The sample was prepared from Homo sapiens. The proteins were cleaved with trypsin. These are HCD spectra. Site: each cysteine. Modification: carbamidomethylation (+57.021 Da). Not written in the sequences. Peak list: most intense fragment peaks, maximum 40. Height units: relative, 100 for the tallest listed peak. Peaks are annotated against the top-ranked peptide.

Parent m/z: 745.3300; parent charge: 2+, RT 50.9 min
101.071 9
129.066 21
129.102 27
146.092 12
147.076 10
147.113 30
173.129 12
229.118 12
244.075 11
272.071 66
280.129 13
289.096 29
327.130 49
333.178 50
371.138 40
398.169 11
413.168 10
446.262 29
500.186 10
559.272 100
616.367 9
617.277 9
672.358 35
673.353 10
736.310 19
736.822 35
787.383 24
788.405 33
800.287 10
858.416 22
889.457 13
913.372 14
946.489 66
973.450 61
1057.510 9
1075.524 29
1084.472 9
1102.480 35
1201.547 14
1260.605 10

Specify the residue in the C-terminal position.
K, lysine.

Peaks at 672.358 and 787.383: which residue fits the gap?
They sit 115.025 apart, and that matches aspartate (D) (residue mass 115.027).

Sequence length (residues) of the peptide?
Number of residues: 13.

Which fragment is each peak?
- 101.071: a1
- 129.102: y1-H2O
- 147.113: y1
- 229.118: internal VE
- 272.071: b2-NH3
- 289.096: b2
- 333.178: y3
- 371.138: b3-NH3
- 413.168: internal PEGE
- 500.186: b4-NH3
- 559.272: y5
- 672.358: y6
- 736.310: prec-H2O++
- 736.822: prec-NH3++
- 787.383: y7
- 800.287: b7-H2O
- 858.416: y8
- 913.372: b8-H2O
- 973.450: y9
- 1084.472: y10-H2O
- 1102.480: y10
- 1201.547: y11

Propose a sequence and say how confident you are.
QCVEN[+0.9840]ADLPEGEK, probability 99%

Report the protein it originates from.
26S proteasome non-ATPase regulatory subunit 1 (PSMD1, Q99460), residues 111 to 123.

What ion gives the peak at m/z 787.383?
m/z: 787.383 | Ion: y7 | Description: the last 7 residues (DLPEGEK), charge 1+